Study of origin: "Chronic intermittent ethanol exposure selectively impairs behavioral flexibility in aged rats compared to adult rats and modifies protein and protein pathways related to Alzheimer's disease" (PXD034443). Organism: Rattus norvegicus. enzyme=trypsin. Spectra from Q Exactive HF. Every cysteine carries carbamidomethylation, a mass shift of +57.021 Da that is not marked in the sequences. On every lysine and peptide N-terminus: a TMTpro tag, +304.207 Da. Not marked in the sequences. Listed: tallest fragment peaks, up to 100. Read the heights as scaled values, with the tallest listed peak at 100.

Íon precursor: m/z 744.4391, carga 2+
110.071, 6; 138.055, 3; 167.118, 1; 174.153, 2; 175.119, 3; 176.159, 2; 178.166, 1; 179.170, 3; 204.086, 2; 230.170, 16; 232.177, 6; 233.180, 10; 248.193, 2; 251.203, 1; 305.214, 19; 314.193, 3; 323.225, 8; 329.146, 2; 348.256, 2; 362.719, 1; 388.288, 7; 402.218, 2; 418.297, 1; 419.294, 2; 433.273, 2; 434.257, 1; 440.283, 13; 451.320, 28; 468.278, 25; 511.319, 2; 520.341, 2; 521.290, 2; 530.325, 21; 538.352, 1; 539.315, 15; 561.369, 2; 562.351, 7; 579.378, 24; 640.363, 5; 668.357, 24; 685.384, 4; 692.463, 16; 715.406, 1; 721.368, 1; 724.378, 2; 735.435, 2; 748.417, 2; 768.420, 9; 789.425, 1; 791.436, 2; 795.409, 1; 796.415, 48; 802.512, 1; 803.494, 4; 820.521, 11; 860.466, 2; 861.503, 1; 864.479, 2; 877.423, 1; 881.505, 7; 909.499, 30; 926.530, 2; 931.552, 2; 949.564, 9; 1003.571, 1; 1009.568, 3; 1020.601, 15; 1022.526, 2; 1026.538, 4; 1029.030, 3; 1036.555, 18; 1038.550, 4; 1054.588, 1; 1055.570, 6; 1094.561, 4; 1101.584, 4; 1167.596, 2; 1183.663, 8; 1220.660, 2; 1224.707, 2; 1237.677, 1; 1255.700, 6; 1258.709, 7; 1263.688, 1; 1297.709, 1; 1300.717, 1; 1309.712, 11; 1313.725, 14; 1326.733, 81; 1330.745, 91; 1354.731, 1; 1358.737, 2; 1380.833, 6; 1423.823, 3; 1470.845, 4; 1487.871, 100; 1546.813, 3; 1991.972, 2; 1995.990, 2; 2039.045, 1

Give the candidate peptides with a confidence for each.
YAEQIQK
Probability correct: 99%

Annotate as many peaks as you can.
305.214 (tag ion); 329.146 (int AEQ); 440.283 (a1); 451.320 (y1); 468.278 (b1); 511.319 (a2); 539.315 (b2); 561.369 (y2-H2O); 562.351 (y2-NH3); 579.378 (y2); 640.363 (a3); 668.357 (b3); 692.463 (y3); 735.435 (precursor-H2O 2+); 768.420 (a4); 796.415 (b4); 802.512 (y4-H2O); 803.494 (y4-NH3); 820.521 (y4); 881.505 (a5); 909.499 (b5); 931.552 (y5-H2O); 949.564 (y5); 1003.571 (y6-NH3); 1020.601 (y6); 1487.871 (precursor)

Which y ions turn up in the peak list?
y1, y2, y3, y4, y5 and y6.